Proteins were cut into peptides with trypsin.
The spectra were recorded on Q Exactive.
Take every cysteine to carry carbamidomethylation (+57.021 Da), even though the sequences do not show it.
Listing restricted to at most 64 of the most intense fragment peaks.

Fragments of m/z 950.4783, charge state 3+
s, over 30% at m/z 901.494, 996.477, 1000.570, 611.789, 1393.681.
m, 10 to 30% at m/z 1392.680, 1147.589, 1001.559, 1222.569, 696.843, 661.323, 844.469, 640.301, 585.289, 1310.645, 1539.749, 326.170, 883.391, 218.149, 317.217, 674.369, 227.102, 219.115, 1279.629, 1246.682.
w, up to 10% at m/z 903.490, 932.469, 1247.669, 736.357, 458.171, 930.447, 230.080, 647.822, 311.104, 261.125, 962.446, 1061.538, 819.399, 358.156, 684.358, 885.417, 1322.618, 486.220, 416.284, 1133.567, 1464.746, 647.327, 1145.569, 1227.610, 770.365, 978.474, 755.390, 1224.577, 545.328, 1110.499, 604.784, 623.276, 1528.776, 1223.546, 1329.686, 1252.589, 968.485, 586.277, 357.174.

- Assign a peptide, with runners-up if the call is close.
  IM(+15.99)AGELDHLPEVAFYM(+15.99)VGGIEEVVAK
Estimated confidence: high
Other candidates: n/a

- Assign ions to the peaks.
  218.149: y2 | 317.217: y3 | 416.284: y4 | 545.328: y5 | 674.369: y6 | 844.469: y8 | 901.494: y9 | 1000.570: y10 | 1147.589: y11 | 1310.645: y12 | 1528.776: y14 | 261.125: b2 | 883.391: b8 | 996.477: b9 | 1222.569: b11 | 611.789: b11^2 | 661.323: b12^2 | 1392.680: b13 | 696.843: b13^2 | 1539.749: b14 | 770.365: b14^2 | 647.327: y12-NH3^2 | 819.399: b8-CH4SO | 978.474: b9-H2O | 968.485: a9 | 227.102: internal-PE | 311.104: internal-YM(+15.99) | 326.170: internal-PEV | 357.174: internal-GGIE | 358.156: internal-ELD | 458.171: internal-FYM(+15.99) | 647.822: y12-NH3^2 M+1 | 1393.681: b13 M+1

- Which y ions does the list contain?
  y2, y3, y4, y5, y6, y8, y9, y10, y11, y12 and y14.

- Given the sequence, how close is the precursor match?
  Calc. m/z 950.4748, error +3.6 ppm.

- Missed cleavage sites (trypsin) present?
  No site was missed.

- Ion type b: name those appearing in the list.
  b2, b8, b9, b11, b12, b13 and b14.